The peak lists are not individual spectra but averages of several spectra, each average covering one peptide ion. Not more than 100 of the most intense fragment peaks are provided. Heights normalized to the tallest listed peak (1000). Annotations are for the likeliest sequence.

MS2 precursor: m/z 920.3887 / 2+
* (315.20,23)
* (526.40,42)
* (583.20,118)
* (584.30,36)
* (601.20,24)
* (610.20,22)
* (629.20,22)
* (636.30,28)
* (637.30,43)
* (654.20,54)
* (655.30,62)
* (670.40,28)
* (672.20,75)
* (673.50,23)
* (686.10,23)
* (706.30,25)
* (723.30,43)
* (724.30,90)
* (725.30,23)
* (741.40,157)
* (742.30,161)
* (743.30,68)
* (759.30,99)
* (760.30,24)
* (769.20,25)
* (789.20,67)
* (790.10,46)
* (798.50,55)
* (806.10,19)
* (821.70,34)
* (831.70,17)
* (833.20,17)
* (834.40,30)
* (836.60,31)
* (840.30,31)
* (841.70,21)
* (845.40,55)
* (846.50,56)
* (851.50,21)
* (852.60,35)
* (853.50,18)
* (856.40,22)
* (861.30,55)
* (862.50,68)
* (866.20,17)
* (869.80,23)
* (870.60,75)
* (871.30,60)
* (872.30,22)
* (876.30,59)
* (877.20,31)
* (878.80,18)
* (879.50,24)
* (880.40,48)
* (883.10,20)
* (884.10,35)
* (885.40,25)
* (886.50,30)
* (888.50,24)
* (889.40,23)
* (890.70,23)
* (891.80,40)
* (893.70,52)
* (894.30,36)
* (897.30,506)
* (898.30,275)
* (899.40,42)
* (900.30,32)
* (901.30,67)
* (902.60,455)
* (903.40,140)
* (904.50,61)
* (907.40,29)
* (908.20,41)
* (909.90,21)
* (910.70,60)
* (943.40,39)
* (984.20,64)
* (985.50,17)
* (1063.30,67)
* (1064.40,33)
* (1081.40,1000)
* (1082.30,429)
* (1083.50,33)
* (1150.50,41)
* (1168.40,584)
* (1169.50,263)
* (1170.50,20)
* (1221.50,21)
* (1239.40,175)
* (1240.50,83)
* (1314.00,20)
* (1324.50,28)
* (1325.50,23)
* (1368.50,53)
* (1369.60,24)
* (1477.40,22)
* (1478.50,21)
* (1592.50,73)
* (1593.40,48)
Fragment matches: y10+ 1081.40, y11+ 1168.40, y8+ 897.30, y10+ iso1 1082.30, y8+ iso1 898.30, y11+ iso1 1169.50, y12+ 1239.40, b7-NH3+ 742.30, b7-H2O+ or y14++ 741.40, b5-H2O+ 583.20, b7+ 759.30, y12+ iso1 1240.50, b6+ 672.20, b15+ 1592.50, y10-H2O+ 1063.30, b6-NH3+ 655.30, b6-H2O+ 654.20, y13+ 1368.50, b15+ iso1 1593.40, y11-H2O+ 1150.50, b9+ 943.40, b5-H2O+ iso1 584.30, y13+ iso1 1369.60, b5+ 601.20, b7+ iso1 760.30, y12-H2O+ 1221.50
Interpretation: EDLNEASPSPGGC(+57.02)YDTK (confidence 0.99)
Matched intensity: 59%

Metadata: The material is from Rattus norvegicus. MS2 fragmentation method: CID. Low-resolution MS/MS; allow 0.5 m/z on fragment masses.